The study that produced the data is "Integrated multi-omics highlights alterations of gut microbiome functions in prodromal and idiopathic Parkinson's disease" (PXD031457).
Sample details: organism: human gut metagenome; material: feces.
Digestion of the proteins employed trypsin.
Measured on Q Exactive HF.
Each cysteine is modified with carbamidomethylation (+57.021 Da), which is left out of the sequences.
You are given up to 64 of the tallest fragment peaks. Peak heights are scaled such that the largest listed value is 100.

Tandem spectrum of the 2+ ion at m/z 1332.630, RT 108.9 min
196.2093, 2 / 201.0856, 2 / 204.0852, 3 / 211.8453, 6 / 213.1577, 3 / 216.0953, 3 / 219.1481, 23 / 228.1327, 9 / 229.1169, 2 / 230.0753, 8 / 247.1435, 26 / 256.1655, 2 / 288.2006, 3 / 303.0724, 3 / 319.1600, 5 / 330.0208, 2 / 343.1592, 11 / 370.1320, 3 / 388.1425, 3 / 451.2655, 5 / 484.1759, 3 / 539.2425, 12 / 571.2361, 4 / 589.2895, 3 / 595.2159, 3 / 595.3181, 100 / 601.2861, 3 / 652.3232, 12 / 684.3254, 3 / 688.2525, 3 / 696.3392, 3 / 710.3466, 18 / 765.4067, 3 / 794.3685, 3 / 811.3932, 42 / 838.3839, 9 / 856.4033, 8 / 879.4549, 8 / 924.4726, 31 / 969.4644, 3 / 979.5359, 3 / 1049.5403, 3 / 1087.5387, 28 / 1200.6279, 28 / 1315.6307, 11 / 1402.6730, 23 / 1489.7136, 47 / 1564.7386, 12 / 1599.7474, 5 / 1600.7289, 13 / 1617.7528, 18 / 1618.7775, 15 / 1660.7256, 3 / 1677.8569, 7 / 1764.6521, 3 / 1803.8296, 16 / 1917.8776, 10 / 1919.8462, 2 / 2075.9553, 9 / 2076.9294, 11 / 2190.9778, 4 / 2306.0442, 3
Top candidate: FVINDGTNWQSSDLYITDGSYIR (confident)
Observed mass: 2663.245 Da
Order taken from the database: F1-V2, I3-N4, G6-T7, G19-S20, I22-R23
Interpreted peaks:
213.1577,internal-VI
216.0953,internal-TN
219.1481,a2
228.1327,internal-IN
229.1169,internal-DL
230.0753,internal-ND
247.1435,b2
288.2006,y2
343.1592,internal-IND
388.1425,internal-NDGT
451.2655,y3
589.2895,b5
595.3181,y5
710.3466,y6
794.3685,y7-NH3
811.3932,y7
924.4726,y8
1087.5387,y9
1200.6279,y10
1315.6307,y11
1402.6730,y12
1489.7136,y13
1599.7474,y14-H2O
1600.7289,y14-NH3
1617.7528,y14
1803.8296,y15
1917.8776,y16
2075.9553,y18
2190.9778,y19